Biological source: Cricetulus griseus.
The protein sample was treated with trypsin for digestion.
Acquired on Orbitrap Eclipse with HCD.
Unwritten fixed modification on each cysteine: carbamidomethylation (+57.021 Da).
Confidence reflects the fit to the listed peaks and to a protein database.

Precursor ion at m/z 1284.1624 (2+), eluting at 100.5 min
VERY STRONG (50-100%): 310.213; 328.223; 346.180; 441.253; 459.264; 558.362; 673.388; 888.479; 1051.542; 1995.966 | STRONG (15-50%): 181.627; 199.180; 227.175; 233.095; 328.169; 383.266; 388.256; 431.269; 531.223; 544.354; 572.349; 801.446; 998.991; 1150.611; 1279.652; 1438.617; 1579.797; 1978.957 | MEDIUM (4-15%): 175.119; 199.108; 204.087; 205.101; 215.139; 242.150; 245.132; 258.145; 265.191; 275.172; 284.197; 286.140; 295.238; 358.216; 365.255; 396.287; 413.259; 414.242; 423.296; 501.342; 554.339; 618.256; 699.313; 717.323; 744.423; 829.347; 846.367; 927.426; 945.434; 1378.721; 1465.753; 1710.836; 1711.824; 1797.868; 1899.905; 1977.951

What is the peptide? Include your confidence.
  IITMLPTSMNSVEVYSGAN[Deamidated]GILQK (confidence 0.99)

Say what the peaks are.
199.11 internal PT; 199.18 a2; 205.10 internal TM-CO; 215.14 internal IT; 227.18 b2; 233.10 internal TM; 242.15 internal LQ; 245.13 internal ML; 258.15 y2-NH3; 275.17 y2; 284.20 internal GIL; 286.14 internal PTS; 310.21 b3-H2O; 328.17 internal ITM-H2O; 328.22 b3; 346.18 internal ITM; 388.26 y3; 431.27 a4; 441.25 b4-H2O; 459.26 b4; 501.34 y4; 531.22 internal PTSMN; 544.35 a5; 554.34 b5-H2O; 558.36 y5; 572.35 b5; 618.26 internal PTSMNS; 673.39 y6; 744.42 y7; 801.45 y8; 888.48 y9; 1051.54 y10; 1150.61 y11; 1279.65 y12; 1378.72 y13; 1465.75 y14; 1579.80 y15; 1710.84 y16; 1797.87 y17; 1977.95 y19-H2O; 1978.96 y19-NH3; 1995.97 y19

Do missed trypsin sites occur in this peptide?
No.